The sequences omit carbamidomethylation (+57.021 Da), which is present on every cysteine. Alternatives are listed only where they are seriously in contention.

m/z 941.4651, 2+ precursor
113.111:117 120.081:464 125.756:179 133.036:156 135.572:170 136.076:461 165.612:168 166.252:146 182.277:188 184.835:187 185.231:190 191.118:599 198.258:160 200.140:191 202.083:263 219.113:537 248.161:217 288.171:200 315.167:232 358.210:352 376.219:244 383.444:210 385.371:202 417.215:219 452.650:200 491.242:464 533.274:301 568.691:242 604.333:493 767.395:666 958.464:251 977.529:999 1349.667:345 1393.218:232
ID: AFSNLEENPIYLDQTK (prob. 99%)
Molecular formula: C84H128N20O29
Error: +0.0 ppm
Explained intensity: 65%
Precursor neutral mass: 1880.916 Da
Assigned peaks: 248.161: y2; 376.219: y3; 491.242: y4; 604.333: y5; 767.395: y6; 977.529: y8; 1349.667: y11; 219.113: b2; 533.274: b5; 358.210: y3-H2O; 191.118: a2; 202.083: internal SN; 315.167: internal SNL; 120.081: immonium F; 136.076: immonium Y

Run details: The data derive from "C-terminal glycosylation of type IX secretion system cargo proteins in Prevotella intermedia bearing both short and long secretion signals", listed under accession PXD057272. organism=Prevotella intermedia ATCC 25611 = DSM 20706. The sample: strain: ATCC 25611; medium: brain-heart infusion and tryptic soy broth with hemin, vitamin K and cysteine; time: 24 h growth. The proteins had been digested by trypsin. The instrument in this experiment was Orbitrap Fusion Lumos.